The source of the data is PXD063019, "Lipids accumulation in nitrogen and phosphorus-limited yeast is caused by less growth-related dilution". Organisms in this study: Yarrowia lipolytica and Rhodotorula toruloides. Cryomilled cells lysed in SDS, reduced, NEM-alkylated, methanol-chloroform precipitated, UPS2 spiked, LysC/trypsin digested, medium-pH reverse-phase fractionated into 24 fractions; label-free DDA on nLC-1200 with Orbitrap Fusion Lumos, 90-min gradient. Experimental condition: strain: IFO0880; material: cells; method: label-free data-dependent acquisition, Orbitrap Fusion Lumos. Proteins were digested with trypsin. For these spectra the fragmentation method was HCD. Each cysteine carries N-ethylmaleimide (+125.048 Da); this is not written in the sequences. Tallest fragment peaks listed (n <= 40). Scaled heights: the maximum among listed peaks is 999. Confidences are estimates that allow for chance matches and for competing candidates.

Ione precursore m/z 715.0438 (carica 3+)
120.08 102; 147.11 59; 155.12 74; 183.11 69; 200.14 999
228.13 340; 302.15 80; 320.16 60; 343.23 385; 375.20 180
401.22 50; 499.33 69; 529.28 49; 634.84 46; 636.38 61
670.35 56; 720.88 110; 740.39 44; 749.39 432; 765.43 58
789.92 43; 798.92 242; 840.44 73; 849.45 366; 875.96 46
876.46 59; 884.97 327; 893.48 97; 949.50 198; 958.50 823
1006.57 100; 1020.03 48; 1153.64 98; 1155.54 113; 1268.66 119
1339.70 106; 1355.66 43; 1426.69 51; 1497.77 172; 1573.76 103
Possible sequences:
1. NIFATVGTADFLQEHGVPVK - 99%
Modified residues: none
Calculated monoisotopic mass: 2142.1110 Da
Precursor error: -0.6 ppm
Explained intensity: 92%
Bonds covered: 16 of 19
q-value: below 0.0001
Precursor neutral mass: 2142.110 Da
Peak labels: [(120.08, "imm F"), (147.11, "y1"), (200.14, "a2"), (228.13, "b2"), (302.15, "int(FAT-H2O)"), (320.16, "int(FAT)"), (343.23, "y3"), (375.20, "b3"), (499.33, "y5"), (529.28, "b5-H2O"), (634.84, "y11²⁺"), (636.38, "y6"), (670.35, "y12²⁺"), (720.88, "y13²⁺"), (740.39, "y14-H2O²⁺"), (749.39, "y14²⁺"), (765.43, "y7"), (789.92, "y15-H2O²⁺"), (798.92, "y15²⁺"), (840.44, "y16-H2O²⁺"), (849.45, "y16²⁺"), (875.96, "y17-H2O²⁺"), (876.46, "y8-NH3"), (884.97, "y17²⁺"), (893.48, "y8"), (949.50, "y18-H2O²⁺"), (958.50, "y18²⁺"), (1006.57, "y9"), (1153.64, "y10"), (1268.66, "y11"), (1339.70, "y12"), (1497.77, "y14")]